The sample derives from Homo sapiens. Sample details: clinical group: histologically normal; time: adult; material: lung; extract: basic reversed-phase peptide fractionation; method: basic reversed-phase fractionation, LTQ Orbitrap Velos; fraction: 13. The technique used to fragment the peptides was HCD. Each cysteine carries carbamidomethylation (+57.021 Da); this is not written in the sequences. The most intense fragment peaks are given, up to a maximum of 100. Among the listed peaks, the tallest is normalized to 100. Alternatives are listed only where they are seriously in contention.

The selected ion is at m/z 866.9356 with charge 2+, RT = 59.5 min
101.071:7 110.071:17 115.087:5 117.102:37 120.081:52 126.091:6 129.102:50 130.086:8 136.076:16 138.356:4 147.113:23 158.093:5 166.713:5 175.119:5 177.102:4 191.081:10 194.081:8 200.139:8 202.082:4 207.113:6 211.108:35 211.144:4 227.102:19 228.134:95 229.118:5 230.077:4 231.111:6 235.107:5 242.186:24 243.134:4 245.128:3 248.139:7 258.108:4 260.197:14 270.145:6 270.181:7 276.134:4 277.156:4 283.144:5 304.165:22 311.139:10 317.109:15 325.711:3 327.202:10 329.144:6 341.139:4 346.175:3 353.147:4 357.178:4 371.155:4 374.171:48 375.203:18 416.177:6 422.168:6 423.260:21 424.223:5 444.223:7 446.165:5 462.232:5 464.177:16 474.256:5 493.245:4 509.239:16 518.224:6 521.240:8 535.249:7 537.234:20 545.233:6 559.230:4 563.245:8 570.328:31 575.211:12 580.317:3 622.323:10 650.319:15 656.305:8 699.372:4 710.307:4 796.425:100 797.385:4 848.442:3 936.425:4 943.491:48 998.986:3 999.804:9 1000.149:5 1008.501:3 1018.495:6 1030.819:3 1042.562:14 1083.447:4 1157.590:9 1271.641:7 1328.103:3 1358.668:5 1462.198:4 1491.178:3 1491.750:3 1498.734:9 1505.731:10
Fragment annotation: {"101.071": "imm Q", "120.081": "imm F", "129.102": "y1-18", "130.086": "y1-17", "136.076": "imm Y", "147.113": "y1", "200.139": "a2", "202.082": "SN internal", "207.113": "FS-28 internal", "211.108": "b2-17", "227.102": "PE internal", "228.134": "b2", "230.077": "ND internal", "235.107": "FS internal", "242.186": "y2-18", "245.128": "FP internal", "248.139": "QF-28 internal", "260.197": "y2", "276.134": "QF internal", "277.156": "YL internal", "283.144": "FY-28 internal", "311.139": "FY internal", "317.109": "SND internal", "329.144": "NDV internal", "374.171": "FPE internal", "375.203": "b3", "416.177": "SNDV internal", "423.260": "y3", "424.223": "FYL internal", "444.223": "b4-18", "462.232": "b4", "464.177": "FSND internal", "521.240": "FPEF internal", "537.234": "PEFY internal", "570.328": "y4", "650.319": "PEFYL internal", "699.372": "y5", "796.425": "y6", "943.491": "y7", "1042.562": "y8", "1157.590": "y9", "1271.641": "y10", "1358.668": "y11", "1505.731": "y12"}
Putative peptide: VQFSNDVFPEFYLK - very strong, 99%
Mods: none
Molecular formula: C84H117N17O23
Precursor mass error: +3.4 ppm
Explained intensity: 69%
Bond coverage: 12 of 13
Source protein: Collagen alpha-3(VI) chain (COL6A3, P12111)
Position in protein: 1478-1491
Residues the ladder does not order: V1-Q2